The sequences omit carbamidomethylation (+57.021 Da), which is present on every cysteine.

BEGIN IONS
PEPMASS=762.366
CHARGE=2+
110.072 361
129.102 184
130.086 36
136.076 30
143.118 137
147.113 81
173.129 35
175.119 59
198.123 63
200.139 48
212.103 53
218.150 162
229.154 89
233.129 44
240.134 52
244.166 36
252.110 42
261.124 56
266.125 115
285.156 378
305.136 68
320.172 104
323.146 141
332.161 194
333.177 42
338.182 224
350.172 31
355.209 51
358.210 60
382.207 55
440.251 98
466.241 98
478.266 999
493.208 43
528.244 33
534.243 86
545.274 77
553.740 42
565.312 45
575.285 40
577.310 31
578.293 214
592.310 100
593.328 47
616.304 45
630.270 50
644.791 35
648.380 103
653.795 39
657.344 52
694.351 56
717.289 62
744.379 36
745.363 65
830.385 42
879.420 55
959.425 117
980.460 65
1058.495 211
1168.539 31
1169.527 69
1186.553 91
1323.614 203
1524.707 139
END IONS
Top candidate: SLHQVEISHCDAK
Estimated probability: 99%
Modifications: only the fixed ones | Elemental formula: C63H102N20O22S | Share of listed intensity explained: 37% | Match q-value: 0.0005 | From protein: Nischarin (Nisch, Q80TM9) | Position in protein: 219-231 | Precursor neutral mass: 1522.717 Da | Stretches of unproven order: S1-L2, I7-S8
Peaks accounted for:
110.072,Imm-H
129.102,y1-H2O
130.086,y1-NH3
147.113,y1
173.129,a2
200.139,y2-H2O
218.150,y2
320.172,b3-H2O
333.177,y3
338.182,b3
466.241,b4
493.208,y4
565.312,b5
630.270,y5
644.791,b11-H2O(2+)
653.795,b11(2+)
694.351,b6
830.385,y7
959.425,y8
1058.495,y9
1168.539,y10-H2O
1169.527,y10-NH3
1186.553,y10
1323.614,y11

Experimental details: The sample was taken from Mus musculus. The sample: strain: NOD; material: pancreatic islets. Protease used: trypsin. The measurements were made on timsTOF. Multiply charged fragments may be listed at their singly charged m/z, since the data were charge-deconvoluted.